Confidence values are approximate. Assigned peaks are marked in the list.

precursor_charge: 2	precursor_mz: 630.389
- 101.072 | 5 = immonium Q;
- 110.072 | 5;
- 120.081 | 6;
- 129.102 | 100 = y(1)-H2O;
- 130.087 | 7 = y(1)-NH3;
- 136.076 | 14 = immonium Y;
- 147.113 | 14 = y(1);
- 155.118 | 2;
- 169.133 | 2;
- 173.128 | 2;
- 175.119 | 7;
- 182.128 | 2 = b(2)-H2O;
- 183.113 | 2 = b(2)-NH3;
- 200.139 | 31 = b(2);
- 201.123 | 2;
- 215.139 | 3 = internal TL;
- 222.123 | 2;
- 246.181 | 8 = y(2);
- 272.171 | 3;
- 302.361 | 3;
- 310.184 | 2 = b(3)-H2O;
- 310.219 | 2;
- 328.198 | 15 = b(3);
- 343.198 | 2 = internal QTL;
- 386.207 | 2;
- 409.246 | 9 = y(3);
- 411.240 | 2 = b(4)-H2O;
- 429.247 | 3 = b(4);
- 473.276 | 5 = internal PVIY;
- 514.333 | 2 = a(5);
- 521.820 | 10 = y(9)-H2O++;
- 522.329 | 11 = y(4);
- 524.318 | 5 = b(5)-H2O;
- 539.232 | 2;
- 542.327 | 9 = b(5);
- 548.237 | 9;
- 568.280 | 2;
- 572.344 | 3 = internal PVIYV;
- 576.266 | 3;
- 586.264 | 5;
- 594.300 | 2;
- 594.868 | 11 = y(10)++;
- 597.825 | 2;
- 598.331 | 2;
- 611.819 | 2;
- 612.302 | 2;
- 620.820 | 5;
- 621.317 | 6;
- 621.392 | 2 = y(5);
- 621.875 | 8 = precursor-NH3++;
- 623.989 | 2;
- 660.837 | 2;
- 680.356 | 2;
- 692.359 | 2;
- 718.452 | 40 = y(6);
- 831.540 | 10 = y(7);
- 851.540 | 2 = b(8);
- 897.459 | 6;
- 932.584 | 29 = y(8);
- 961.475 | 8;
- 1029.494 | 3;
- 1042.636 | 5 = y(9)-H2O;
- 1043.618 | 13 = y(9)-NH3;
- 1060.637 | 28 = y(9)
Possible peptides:
1) AKQTLPVIYVK, 0.99
Intensity explained: 80%
Cleavages seen: 10 of 10
Protein: Glycogen synthase kinase-3 beta (GSK3B, P49841)
Residues: 149-159
Neutral mass: 1258.763 Da

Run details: The analysed material came from Homo sapiens. Protein digestion was performed with trypsin. Fragmentation was done with HCD.